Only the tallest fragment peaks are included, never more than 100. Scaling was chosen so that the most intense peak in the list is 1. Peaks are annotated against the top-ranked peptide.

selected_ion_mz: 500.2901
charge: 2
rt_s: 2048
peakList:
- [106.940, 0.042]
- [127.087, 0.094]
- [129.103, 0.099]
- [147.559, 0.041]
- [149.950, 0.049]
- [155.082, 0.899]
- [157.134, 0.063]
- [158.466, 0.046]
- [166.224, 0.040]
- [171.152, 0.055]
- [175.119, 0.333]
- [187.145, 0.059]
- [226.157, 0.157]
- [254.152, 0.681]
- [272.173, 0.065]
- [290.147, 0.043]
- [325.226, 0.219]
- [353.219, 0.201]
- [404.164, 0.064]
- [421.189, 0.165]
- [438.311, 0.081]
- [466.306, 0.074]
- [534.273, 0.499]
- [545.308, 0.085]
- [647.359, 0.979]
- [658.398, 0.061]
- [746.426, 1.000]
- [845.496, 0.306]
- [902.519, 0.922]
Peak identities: 127.087 is a2; 155.082 is b2; 175.119 is y1; 226.157 is a3; 254.152 is b3; 290.147 is y2; 325.226 is a4; 353.219 is b4; 404.164 is y3-NH3; 421.189 is y3; 438.311 is a5; 466.306 is b5; 534.273 is y4; 647.359 is y5; 746.426 is y6; 845.496 is y7; 902.519 is y8
Possible peptides:
1. PGVVLIMDR (99%)
Mods: none | Molecular formula: C44H78N12O12S | Calculated mass: 998.5583 Da | Matched intensity: 91% | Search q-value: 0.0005 | Protein: 1-acyl-sn-glycerol-3-phosphate acyltransferase (DEACI_2599, A0A8S0VXL7) | Residues: 125-133 | Measured neutral mass: 998.566 Da | Specificity: one end was not made by the enzyme | Order not fixed by the main ion series: none

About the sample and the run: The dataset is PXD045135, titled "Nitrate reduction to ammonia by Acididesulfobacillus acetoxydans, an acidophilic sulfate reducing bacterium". Taxonomy: Acididesulfobacillus acetoxydans. Recorded for this sample: strain: DSM 29876; material: cells; medium: anoxic basal medium with glycerol and yeast extract; time: mid-exponential phase; treatment: sulfate as electron acceptor (20 mM sulfate). The peptides come from proteins digested with trypsin. Spectra from Orbitrap Exploris 480, fragmentation method HCD.